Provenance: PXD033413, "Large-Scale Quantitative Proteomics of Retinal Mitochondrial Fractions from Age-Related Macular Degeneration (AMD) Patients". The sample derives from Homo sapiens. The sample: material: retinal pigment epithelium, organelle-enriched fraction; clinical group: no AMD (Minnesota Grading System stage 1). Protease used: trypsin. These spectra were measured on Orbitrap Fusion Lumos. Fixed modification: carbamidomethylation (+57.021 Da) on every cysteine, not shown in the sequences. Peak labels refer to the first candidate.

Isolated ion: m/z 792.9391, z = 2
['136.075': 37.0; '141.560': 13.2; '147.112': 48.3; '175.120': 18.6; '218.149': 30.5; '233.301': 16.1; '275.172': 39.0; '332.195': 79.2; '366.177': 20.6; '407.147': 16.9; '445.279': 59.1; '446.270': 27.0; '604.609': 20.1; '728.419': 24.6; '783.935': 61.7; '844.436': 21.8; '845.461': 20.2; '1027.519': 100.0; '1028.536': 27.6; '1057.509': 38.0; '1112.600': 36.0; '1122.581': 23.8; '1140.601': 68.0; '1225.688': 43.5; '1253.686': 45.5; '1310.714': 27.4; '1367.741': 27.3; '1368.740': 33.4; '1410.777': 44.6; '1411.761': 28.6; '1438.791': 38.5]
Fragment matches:
mz,ion
147.112,y1 +K
218.149,y2 +A
275.172,y3 +G
332.195,y4 +G
445.279,y5 +L
728.419,y14^2
1027.519,b9
1140.601,b10 +I
1253.686,b11 +L
1310.714,b12 +G
1367.741,b13 +G
1438.791,b14 +A
1122.581,b10-H2O
1225.688,a11
1410.777,a14
783.935,p-H2O^2
1368.740,b13 isotope
Possible sequences: {"ESPERPFLAILGGAK": "99%"}
Formula: C72H117N19O21
Calculated monoisotopic mass: 1583.8671 Da
Mass error: -2.2 ppm
Bond coverage: 7 of 14
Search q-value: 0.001
Organism: Homo sapiens
Observed mass: 1583.864 Da
Order taken from the database: S2-A9